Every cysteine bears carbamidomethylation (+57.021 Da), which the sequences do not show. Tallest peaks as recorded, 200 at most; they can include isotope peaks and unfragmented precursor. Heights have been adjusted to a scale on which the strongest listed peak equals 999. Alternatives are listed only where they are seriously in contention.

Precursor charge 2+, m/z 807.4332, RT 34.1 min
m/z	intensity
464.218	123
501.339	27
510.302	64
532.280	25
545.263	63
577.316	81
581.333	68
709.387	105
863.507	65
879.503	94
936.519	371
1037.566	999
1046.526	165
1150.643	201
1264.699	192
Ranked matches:
1. SVYNITGGIQAYSLK	high
Modifications: none
Formula: C73H116N18O23
Explained intensity: 84%
Cleavages seen: 8 of 14
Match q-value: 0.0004
Neutral mass: 1612.852 Da
Ion assignments: b4 at 464.22, y4 at 510.30, y5 at 581.33, y6 at 709.39, y8 at 879.50, y9 at 936.52, y10 at 1037.57, y11 at 1150.64, y12 at 1264.70

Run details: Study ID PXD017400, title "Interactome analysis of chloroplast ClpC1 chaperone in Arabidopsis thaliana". This one is from Arabidopsis thaliana. Conditions of this sample: material: rosette leaf, StrepTactin affinity eluate. Proteins were cut into peptides with trypsin. MS used: Q Exactive.